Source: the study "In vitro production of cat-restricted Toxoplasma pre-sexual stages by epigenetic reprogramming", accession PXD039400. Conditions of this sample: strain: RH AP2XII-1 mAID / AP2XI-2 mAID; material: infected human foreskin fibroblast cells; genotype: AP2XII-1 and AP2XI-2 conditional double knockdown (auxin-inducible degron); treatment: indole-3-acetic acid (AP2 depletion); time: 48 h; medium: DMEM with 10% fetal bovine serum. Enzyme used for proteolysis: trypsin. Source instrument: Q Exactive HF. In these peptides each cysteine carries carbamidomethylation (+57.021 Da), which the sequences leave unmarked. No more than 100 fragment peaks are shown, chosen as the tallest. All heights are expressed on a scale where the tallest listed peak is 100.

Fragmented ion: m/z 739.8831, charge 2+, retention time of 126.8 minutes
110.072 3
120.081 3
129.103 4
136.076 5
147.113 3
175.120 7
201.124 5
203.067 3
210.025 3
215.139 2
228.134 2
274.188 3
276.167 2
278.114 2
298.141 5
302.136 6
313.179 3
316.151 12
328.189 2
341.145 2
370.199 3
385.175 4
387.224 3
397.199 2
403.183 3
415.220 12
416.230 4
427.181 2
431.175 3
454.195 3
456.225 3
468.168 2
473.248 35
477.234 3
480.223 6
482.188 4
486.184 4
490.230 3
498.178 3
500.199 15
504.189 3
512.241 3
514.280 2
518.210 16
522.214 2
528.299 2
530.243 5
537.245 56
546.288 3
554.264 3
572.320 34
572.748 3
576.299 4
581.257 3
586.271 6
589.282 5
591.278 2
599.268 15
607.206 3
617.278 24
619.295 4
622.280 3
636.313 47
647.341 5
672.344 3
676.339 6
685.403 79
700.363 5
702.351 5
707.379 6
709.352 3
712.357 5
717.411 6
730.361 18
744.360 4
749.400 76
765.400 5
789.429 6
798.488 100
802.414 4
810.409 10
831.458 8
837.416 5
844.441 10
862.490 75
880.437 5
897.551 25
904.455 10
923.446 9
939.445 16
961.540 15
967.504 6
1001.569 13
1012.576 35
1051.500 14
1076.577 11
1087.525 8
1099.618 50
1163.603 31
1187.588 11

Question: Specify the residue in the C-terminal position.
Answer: Arginine (R)

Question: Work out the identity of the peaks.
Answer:
* 175.120 = y1
* 203.067 = b2
* 276.167 = y2
* 298.141 = b3-H2O
* 302.136 = int SDV
* 316.151 = b3
* 328.189 = int DVI
* 385.175 = b4-H2O
* 403.183 = b4
* 415.220 = int LSDV
* 431.175 = int DLSD
* 473.248 = y5-CH4SO
* 480.223 = y4
* 500.199 = b5-H2O
* 518.210 = b5
* 537.245 = y5
* 589.282 = a6
* 599.268 = b6-H2O
* 617.278 = b6
* 636.313 = y6
* 685.403 = y7-CH4SO
* 712.357 = b7-H2O
* 730.361 = b7
* 749.400 = y7
* 798.488 = y8-CH4SO
* 862.490 = y8
* 897.551 = y9-CH4SO
* 1012.576 = y10-CH4SO
* 1076.577 = y10
* 1099.618 = y11-CH4SO
* 1163.603 = y11

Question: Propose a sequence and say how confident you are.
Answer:
  SDLSDVILVGGM[Oxidation]TR, probability 99%

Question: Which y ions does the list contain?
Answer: y1, y2, y4, y5, y6, y7, y8, y10 and y11.

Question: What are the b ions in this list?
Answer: b2, b3, b4, b5, b6 and b7.

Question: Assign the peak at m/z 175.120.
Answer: You are looking at y1 at m/z 175.120, which corresponds to the last residue (R), charge 1+.